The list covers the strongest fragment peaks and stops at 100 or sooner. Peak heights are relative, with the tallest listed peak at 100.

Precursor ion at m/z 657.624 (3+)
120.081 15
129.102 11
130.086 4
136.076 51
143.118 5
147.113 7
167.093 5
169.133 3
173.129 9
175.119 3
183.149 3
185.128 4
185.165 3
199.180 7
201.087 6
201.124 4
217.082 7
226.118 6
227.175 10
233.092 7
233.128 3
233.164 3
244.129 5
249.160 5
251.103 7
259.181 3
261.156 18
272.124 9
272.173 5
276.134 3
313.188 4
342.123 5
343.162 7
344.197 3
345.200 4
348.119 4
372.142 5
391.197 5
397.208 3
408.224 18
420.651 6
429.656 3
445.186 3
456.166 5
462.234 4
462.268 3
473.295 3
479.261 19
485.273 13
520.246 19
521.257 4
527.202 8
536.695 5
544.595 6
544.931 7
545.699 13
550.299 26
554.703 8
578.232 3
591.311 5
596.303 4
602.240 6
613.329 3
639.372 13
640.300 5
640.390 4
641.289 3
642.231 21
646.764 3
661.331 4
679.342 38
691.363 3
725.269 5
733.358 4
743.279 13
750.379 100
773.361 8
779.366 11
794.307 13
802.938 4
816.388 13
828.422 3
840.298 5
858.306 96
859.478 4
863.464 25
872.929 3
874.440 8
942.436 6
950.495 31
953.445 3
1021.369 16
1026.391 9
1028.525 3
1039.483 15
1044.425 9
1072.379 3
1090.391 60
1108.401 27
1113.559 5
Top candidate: H[Carbamidomethyl]M[Oxidation]NADTDYSIAEAAFNK - weak; or [Carbamidomethyl]-HM[Oxidation]NADTDYSIAEAAFNK - very weak
Too few site-determining ions to place the modification firmly.
Species: Escherichia coli
Labelled peaks for the first candidate: F immonium 120.081, y1-H2O 129.102, y1-NH3 130.086, Y immonium 136.076, y1 147.113, a1 167.093, internal SI-CO 173.129, internal IA 185.128, internal AE 201.087, internal SI 201.124, internal DT 217.082, internal YS-H2O 233.092, y2-NH3 244.129, internal YS 251.103, y2 261.156, internal AEA 272.124, b2 342.123, internal AEAA 343.162, b6^2+ 372.142, y3-NH3 391.197, y3 408.224, b7-H2O^2+ 420.651, b7^2+ 429.656, b3 456.166, y4-NH3 462.234, y4 479.261, b4 527.202, b9-H2O^2+ 545.699, y5 550.299, b9^2+ 554.703, b5-CH4SO 578.232, b10-H2O^2+ 602.240, b5 642.231, b11^2+ 646.764, y6-H2O 661.331, y6 679.342, b6-H2O 725.269, y7-NH3 733.358, b6 743.279, y7 750.379, b7-CH4SO 794.307, b7-H2O 840.298, b7 858.306, y8 863.464, y9 950.495, b8 1021.369, b9-H2O 1090.391, b9 1108.401, y10 1113.559

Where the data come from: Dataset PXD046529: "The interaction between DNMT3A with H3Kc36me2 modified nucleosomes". Species of origin: Homo sapiens. Sample conditions: material: recombinant DNMT3A1 (1-427) in complex with H3Kc36me2 nucleosomes; treatment: EDC/sulfo-NHS cross-linking; extract: gel bands above DNMT3A1 1-427, tryptic digest. Digestion: trypsin. Recorded on Orbitrap Fusion Lumos.